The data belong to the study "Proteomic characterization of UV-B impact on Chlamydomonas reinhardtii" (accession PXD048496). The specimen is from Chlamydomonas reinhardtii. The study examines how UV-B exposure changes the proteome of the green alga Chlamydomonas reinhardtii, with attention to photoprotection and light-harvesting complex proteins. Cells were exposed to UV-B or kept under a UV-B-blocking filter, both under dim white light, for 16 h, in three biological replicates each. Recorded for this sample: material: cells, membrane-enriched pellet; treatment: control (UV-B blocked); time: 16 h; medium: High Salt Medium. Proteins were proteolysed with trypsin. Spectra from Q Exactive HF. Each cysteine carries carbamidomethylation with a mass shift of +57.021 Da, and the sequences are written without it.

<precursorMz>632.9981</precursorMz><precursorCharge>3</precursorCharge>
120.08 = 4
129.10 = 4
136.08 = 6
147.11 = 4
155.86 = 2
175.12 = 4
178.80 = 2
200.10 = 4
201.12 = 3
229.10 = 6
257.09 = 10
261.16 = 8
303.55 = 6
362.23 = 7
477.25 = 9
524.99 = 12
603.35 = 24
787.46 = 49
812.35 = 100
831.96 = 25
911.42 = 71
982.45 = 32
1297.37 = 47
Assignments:
147.11,y1 +K
261.16,y2 +N
603.35,y6
787.46,y8 +AI
812.35,b7
911.42,b8 +V
982.45,b9 +A
129.10,y1-H2O
200.10,int(AQ)
Proposed sequence: ADRPQDEVAQAIASALNK, probability 90%
PTMs: none; Formula: C79H133N25O29; Calculated mass: 1895.9701 Da; Precursor error: +1.2 ppm; Explained intensity: 68%; Bonds covered: 7 of 17; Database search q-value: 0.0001; Source protein: adenylate kinase (CHLRE_12g557600v5, A0A2K3D5Q3); Neutral mass: 1895.972 Da; Order not fixed by the main ion series: A1-E7, A11-I12, A13-L16